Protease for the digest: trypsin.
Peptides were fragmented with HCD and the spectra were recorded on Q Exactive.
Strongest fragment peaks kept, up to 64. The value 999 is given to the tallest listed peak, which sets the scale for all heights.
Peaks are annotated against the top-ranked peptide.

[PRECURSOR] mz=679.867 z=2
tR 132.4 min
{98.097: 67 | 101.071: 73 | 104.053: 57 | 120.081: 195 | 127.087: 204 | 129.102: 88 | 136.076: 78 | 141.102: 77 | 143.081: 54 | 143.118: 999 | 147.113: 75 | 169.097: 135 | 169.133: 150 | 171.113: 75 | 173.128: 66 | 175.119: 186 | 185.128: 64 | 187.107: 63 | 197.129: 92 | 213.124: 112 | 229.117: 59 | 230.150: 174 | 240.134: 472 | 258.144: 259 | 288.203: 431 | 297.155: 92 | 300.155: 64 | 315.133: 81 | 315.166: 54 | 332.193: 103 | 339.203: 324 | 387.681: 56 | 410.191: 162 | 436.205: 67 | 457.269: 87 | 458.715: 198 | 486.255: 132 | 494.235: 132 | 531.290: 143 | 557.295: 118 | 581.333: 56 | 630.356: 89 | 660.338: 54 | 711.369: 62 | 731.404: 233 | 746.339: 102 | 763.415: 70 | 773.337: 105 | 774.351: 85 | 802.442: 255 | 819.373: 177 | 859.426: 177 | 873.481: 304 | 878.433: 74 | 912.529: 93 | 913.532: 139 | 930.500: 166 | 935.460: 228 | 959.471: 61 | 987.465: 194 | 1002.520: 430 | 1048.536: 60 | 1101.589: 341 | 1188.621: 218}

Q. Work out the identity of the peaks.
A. 175.12: y1; 288.20: y2; 531.29: y5; 630.36: y6; 731.40: y7; 802.44: y8; 873.48: y9; 1002.52: y10; 1101.59: y11; 1188.62: y12; 171.11: b1; 258.14: b2; 486.26: b4; 557.30: b5; 240.13: b2-H2O; 339.20: b3-H2O; 711.37: b7-H2O; 143.12: a1; 230.15: a2; 143.08: internal AA; 169.10: internal SV-H2O; 187.11: internal SV; 229.12: internal VE; 300.16: internal VEA

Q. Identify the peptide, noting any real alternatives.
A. {"[Carbamidomethyl]-ISVEAATVAGDIR": "probable"}